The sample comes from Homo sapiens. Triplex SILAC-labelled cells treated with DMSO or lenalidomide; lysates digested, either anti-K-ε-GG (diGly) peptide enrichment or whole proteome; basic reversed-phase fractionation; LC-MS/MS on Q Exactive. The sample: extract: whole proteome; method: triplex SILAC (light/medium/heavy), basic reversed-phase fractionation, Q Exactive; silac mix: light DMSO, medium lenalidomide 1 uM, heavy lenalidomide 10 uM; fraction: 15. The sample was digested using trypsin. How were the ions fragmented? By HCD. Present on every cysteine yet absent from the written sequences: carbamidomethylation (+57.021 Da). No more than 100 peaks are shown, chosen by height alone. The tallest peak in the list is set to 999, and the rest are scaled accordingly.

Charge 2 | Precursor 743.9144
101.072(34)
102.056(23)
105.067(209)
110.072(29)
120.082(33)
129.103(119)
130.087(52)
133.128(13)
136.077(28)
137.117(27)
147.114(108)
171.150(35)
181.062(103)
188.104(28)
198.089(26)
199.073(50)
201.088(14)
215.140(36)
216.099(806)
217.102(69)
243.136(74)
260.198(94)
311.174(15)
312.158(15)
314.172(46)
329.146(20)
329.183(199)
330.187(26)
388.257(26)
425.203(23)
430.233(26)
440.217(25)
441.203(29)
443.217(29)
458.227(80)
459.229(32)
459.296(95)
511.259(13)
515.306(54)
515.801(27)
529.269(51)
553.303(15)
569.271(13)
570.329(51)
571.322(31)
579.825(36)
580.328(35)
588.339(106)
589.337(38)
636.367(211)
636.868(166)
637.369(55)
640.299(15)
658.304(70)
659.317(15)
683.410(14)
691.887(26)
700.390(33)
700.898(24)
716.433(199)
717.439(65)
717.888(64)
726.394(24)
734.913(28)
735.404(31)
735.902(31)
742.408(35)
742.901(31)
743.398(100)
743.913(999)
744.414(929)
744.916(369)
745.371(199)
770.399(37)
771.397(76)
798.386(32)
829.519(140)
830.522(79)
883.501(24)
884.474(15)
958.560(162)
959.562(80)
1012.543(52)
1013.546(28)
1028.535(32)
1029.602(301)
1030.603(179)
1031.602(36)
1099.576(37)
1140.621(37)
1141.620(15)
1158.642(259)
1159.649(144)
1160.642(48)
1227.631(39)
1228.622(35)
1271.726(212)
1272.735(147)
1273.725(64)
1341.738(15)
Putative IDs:
1) SQLEAEIKEAQLK (99%)
Calculated mass: 1485.8039 Da; Share of listed intensity explained: 86%; Backbone bonds with an ion: 12 of 12; Species: Homo sapiens; Observed mass: 1485.814 Da
Explained peaks:
147.114 y(1)+
260.198 y(2)+
388.257 y(3)+
459.296 y(4)+
588.339 y(5)+
716.433 y(6)+
829.519 y(7)+
958.560 y(8)+
1029.602 y(9)+
515.306 y(9)++
1158.642 y(10)+
579.825 y(10)++
1271.726 y(11)+
636.367 y(11)++
700.390 y(12)++
216.099 b(2)+
329.183 b(3)+
458.227 b(4)+
529.269 b(5)+
658.304 b(6)+
771.397 b(7)+
1028.535 b(9)+
1099.576 b(10)+
1227.631 b(11)+
129.103 y(1)-H2O+
130.087 y(1)-NH3+
570.329 y(5)-H2O+
1140.621 y(10)-H2O+
691.887 y(12)-NH3++
198.089 b(2)-H2O+
199.073 b(2)-NH3+
311.174 b(3)-H2O+
312.158 b(3)-NH3+
440.217 b(4)-H2O+
441.203 b(4)-NH3+
511.259 b(5)-H2O+
640.299 b(6)-H2O+
188.104 a(2)+
430.233 a(4)+
743.398 a(7)+
734.913 prec-H2O++
735.404 prec-NH3++
743.913 prec++
201.088 internal-EA
215.140 internal-LE-CO
243.136 internal-LE
314.172 internal-LEA
329.146 internal-EAQ
443.217 internal-LEAE
101.072 immonium Q
102.056 immonium E
217.102 b(2)+ isotope
330.187 b(3)+ isotope
459.229 b(4)+ isotope
580.328 y(10)++ isotope
589.337 y(5)+ isotope
636.868 y(11)++ isotope
637.369 y(11)++ 2nd isotope
700.898 y(12)++ isotope
717.439 y(6)+ isotope
735.902 prec-NH3++ isotope
744.414 prec++ isotope
744.916 prec++ 2nd isotope
830.522 y(7)+ isotope
959.562 y(8)+ isotope
1030.603 y(9)+ isotope
1031.602 y(9)+ 2nd isotope
1141.620 y(10)-H2O+ isotope
1159.649 y(10)+ isotope
1160.642 y(10)+ 2nd isotope
1272.735 y(11)+ isotope